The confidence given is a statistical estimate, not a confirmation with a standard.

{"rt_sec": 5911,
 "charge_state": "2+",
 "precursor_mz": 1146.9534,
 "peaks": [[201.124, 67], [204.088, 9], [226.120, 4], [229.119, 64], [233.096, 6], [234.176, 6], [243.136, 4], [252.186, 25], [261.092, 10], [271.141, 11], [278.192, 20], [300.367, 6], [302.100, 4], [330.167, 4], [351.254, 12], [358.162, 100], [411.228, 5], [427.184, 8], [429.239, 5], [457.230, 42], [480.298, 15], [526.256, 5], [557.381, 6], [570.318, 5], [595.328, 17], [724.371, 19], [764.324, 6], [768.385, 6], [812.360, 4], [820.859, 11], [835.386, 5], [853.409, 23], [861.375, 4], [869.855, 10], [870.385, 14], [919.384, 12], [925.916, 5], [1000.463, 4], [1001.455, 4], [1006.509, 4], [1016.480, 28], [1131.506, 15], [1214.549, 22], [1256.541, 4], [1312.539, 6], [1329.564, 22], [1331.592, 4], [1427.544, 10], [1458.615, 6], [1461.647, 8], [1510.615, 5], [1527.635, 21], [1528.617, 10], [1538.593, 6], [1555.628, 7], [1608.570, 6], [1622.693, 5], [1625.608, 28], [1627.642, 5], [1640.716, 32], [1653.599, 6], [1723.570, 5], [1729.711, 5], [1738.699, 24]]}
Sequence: DIEVLS[Phospho]EDT[Phospho]DYEEDEVTK[Label:2H(4)]
Reliability: almost certain, 99%
Next best: -
Mods: phosphorylation on S6, phosphorylation on T9 and a SILAC label on K18
Formula: C89H135[2H]4N19O47P2
Monoisotopic mass: 2291.8797 Da
Explained intensity: 68%
Cleavages seen: 13 of 17
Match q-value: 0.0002
Source protein: AT-rich interactive domain-containing protein 4B (ARID4B, Q4LE39)
Position in protein: 785-802
Organism: Homo sapiens
Measured neutral mass: 2291.892 Da
Residues the ladder does not order: D1-I2, S6-E7, D8-T9, T17-K18
Assigned peaks:
* 358.162 = b3
* 201.124 = a2
* 229.119 = b2
* 457.230 = b4
* 1625.608 = y13-H3PO4
* 1016.480 = y8
* 252.186 = y2
* 1738.699 = y14-H3PO4
* 853.409 = y7
* 1329.564 = y11-H3PO4
* 1214.549 = y10-H3PO4
* 724.371 = y6
* 595.328 = y5
* 1131.506 = y9
* 480.298 = y4
* 351.254 = y3
* 919.384 = y15-H3PO4++
* 1427.544 = y11
* 869.855 = y14-H3PO4++
* 768.385 = b7-H3PO4
* 234.176 = y2-H2O
* 1538.593 = y12-H2O
* 1458.615 = y12-H3PO4
* 570.318 = b5
* 1723.570 = y13
* 429.239 = a4
* 330.167 = a3
* 243.136 = IE internal

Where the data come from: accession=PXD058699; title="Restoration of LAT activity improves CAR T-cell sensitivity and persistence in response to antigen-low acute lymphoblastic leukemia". Species sampled: Homo sapiens. The digestion used trypsin. Tandem mass spectra were obtained on Q Exactive HF-X by means of HCD fragmentation.